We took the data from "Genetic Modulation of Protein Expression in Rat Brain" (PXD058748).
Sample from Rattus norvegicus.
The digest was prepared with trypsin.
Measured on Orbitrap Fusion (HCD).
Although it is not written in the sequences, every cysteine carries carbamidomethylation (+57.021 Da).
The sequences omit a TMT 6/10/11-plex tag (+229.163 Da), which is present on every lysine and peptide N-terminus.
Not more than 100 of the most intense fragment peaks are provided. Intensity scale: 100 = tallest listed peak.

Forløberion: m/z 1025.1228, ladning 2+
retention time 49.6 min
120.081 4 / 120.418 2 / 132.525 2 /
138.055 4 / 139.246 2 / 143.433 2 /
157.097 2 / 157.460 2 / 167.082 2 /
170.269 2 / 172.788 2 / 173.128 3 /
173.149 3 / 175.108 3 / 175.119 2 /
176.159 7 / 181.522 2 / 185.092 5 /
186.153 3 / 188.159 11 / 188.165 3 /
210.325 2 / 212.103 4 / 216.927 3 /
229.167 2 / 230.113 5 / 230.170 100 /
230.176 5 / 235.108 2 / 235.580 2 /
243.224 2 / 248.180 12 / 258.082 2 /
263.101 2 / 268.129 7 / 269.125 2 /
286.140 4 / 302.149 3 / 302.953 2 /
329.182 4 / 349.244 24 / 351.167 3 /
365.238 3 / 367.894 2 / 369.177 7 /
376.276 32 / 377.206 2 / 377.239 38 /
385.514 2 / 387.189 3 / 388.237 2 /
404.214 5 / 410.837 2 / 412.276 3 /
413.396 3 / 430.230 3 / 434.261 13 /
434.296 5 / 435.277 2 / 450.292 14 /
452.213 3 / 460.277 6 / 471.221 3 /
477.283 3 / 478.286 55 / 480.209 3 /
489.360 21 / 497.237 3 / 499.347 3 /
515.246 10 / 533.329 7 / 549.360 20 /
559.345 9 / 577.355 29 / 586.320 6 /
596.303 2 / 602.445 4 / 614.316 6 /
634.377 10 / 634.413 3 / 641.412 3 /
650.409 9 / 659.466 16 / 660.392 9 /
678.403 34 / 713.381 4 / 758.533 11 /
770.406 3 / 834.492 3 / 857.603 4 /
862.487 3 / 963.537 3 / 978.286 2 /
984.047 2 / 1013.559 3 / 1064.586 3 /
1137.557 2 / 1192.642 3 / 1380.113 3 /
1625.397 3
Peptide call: FTVTPSTTQVVGILK 0.99
Monoisotopic mass: 2048.2287 Da
Error: +1.1 ppm
Intensity explained: 70%
Bonds covered: 13 of 14
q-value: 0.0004
Species: Rattus norvegicus
Observed mass: 2048.231 Da
Order not shown by the fragments: P5-S6
Matched peaks: cleaved tag (230.170); b2 (478.286); b1 (377.239); b4 (678.403); y1 (376.276); b3 (577.355); a1 (349.244); y2 (489.360); a3 (549.360); y4 (659.466); a2 (450.292); y5 (758.533); internal PSTTQ (515.246); b4-H2O (660.392); a4 (650.409); b3-H2O (559.345); internal TPS-H2O (268.129); b2-H2O (460.277); internal PSTTQV (614.316); internal PS (185.092); internal TQ (230.113); Imm-F (120.081); internal TQV (329.182); internal TPS (286.140); y3 (602.445); y6 (857.603); internal TQ-H2O (212.103); b9 (1192.642); b8 (1064.586); b6 (862.487); internal TTQV (430.230); b7 (963.537); a6 (834.492); internal TPST (387.189); internal PS-H2O (167.082); internal VG (157.097)